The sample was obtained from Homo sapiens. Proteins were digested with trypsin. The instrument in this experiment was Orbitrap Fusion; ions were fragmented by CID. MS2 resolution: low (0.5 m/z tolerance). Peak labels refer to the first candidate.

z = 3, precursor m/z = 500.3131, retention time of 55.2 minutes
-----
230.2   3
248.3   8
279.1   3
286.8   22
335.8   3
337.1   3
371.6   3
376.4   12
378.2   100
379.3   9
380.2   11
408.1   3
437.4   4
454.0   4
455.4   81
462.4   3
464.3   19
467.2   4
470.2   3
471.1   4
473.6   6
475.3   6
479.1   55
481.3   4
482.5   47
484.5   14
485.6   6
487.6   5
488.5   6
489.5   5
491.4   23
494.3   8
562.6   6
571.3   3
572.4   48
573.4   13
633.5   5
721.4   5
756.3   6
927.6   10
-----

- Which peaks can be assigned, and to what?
  y4+++ at 248.3, y3++ at 286.8, b4++ at 335.8, y1 at 376.4, b6++ or y6++ at 464.3, y2 at 475.3, precursor-H2O+++ at 494.3, y3 at 572.4, b6 at 927.6

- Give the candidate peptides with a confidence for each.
  (tmt)-ETLPSK(ac)PVK(tmt) (secure)